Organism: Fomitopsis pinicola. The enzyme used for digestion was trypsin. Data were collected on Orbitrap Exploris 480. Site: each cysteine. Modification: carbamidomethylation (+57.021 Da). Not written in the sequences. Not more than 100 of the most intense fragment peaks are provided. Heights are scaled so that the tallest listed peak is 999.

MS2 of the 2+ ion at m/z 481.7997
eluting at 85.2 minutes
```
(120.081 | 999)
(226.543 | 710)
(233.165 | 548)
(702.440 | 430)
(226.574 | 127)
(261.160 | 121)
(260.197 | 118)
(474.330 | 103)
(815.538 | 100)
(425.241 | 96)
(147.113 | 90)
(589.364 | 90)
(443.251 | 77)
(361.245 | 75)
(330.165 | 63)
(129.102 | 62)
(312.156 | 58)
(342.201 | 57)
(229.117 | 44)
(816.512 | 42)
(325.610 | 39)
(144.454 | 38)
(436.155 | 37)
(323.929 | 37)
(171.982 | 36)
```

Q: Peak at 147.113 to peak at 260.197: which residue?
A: Gap 113.084: leucine or isoleucine (L/I), residue mass 113.084.

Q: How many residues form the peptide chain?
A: 8 amino acid residues.

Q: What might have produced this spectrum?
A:
#1 FLLDLTLK (prob. 0.99)

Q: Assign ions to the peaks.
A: 147.113 -> y1 +K | 260.197 -> y2 +L | 361.245 -> y3 +T | 474.330 -> y4 +L | 702.440 -> y6 +LD | 261.160 -> b2 +FL | 129.102 -> y1-H2O | 233.165 -> a2 | 229.117 -> LD internal | 312.156 -> DLT-H2O internal | 330.165 -> DLT internal | 342.201 -> LLD internal | 443.251 -> LDLT internal | 120.081 -> imm. F

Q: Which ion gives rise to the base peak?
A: The identity of the m/z 120.081 peak is imm. F: the immonium ion of phenylalanine.

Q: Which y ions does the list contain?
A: y1, y2, y3, y4 and y6.